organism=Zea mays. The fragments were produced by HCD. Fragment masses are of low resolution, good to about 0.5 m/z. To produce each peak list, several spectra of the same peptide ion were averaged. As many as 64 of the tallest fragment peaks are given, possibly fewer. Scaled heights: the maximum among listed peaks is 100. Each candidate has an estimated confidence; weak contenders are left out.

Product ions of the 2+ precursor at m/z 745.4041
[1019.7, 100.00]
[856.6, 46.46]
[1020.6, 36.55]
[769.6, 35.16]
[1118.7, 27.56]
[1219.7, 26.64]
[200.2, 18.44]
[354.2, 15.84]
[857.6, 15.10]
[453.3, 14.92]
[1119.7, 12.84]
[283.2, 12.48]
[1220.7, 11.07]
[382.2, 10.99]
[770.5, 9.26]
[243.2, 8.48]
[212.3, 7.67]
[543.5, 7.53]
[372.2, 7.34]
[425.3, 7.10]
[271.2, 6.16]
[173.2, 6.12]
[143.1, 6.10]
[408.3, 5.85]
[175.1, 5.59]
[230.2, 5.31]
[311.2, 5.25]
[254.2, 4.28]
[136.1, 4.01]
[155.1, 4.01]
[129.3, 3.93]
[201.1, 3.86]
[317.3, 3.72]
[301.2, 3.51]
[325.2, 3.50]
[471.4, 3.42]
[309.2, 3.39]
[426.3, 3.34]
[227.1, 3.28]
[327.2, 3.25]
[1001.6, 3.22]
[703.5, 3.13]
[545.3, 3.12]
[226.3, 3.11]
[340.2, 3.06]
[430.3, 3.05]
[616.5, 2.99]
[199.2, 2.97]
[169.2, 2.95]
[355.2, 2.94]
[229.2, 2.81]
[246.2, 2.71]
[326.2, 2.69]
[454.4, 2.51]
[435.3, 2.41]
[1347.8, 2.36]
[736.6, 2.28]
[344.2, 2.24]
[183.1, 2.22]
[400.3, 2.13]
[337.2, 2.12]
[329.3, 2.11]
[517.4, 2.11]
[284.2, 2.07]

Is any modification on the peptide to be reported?
No, none to report.

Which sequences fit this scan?
AAGATVYSPELLAAR (prob. 99%)

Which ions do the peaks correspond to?
136.1 -> immonium Y, 143.1 -> b_2+, 175.1 -> y_1+, 200.2 -> b_3+, 229.2 -> y_2-NH3+, 243.2 -> a_4+, 246.2 -> y_2+, 254.2 -> b_4-NH3+, 271.2 -> b_4+, 317.3 -> y_3+, 344.2 -> a_5+, 354.2 -> b_5-H2O+, 372.2 -> b_5+, 430.3 -> y_4+, 453.3 -> b_6-H2O+, 454.4 -> b_6-H2O+ iso1, 471.4 -> b_6+, 543.5 -> y_5+, 616.5 -> b_7-H2O+, 703.5 -> b_8-H2O+, 736.6 -> prec-H2O++, 769.6 -> y_7+, 770.5 -> y_7+ iso1, 856.6 -> y_8+, 857.6 -> y_8+ iso1, 1001.6 -> y_9-H2O+, 1019.7 -> y_9+, 1020.6 -> y_9+ iso1, 1118.7 -> y_10+, 1119.7 -> y_10+ iso1, 1219.7 -> y_11+, 1220.7 -> y_11+ iso1, 1347.8 -> y_13+